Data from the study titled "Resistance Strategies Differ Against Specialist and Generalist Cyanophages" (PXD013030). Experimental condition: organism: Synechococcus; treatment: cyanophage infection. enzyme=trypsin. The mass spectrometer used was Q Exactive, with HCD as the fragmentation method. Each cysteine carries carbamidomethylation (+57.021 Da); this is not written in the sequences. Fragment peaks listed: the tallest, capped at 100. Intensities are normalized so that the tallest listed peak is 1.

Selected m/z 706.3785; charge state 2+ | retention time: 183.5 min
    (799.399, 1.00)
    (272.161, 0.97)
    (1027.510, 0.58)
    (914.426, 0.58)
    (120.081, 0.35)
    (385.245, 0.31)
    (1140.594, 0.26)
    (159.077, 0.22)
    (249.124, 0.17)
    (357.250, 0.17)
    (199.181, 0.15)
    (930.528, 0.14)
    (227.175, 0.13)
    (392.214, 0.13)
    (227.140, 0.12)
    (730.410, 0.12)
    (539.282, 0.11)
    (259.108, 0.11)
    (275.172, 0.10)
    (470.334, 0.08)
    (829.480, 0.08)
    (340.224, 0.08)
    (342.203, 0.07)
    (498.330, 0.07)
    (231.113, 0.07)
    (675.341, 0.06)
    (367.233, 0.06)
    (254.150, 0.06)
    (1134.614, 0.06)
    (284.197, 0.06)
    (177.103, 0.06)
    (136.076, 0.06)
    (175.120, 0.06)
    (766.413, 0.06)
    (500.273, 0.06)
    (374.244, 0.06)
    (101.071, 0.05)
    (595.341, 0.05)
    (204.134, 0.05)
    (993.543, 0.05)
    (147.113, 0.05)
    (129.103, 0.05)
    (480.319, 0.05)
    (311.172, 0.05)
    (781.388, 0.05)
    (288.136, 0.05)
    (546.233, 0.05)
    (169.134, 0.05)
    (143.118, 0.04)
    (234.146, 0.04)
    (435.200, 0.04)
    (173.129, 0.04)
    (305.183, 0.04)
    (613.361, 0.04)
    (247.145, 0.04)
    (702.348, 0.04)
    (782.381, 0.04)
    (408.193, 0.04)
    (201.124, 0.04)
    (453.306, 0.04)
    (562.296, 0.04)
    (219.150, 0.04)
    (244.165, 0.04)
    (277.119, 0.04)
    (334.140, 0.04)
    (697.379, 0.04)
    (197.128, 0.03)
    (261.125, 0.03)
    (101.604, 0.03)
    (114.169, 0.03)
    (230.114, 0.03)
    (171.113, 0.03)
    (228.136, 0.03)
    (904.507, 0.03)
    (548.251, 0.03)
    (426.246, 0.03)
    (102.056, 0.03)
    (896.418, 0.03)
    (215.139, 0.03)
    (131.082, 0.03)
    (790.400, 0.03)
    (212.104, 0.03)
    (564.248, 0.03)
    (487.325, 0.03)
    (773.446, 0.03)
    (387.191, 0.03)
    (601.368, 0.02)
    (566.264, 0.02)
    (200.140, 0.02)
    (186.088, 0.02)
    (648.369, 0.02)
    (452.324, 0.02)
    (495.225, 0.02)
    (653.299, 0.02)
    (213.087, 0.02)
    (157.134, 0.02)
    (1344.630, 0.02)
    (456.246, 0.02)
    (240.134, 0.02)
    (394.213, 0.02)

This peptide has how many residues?
It has 13 residues.

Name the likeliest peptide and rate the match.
{"TGLLLDPYFSASK": 0.99}

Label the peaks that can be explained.
120.081  imm(F)
129.103  y1-H2O
131.082  a2
136.076  imm(Y)
143.118  internal-GL-CO
147.113  y1
159.077  b2
171.113  internal-GL
199.181  internal-LL-CO
213.087  internal-DP
227.175  internal-LL
234.146  y2
244.165  a3
254.150  b3-H2O
261.125  internal-PY
272.161  b3
284.197  internal-GLL
305.183  y3
342.203  internal-LLD
357.250  a4
367.233  b4-H2O
385.245  b4
392.214  y4
408.193  internal-PYF
470.334  a5
480.319  b5-H2O
495.225  internal-PYFS
498.330  b5
539.282  y5
566.264  internal-PYFSA
595.341  b6-H2O
613.361  b6
697.379  prec-H2O++
702.348  y6
781.388  y7-H2O
799.399  y7
896.418  y8-H2O
914.426  y8
1027.510  y9
1140.594  y10

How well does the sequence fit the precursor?
Computed m/z 706.3770, giving +2.1 ppm error.

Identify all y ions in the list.
y1, y2, y3, y4, y5, y6, y7, y8, y9 and y10.

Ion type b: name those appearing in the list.
b2, b3, b4, b5 and b6.

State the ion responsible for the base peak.
m/z 799.399 is assigned as y7, that is, the last 7 residues (PYFSASK), charge 1+.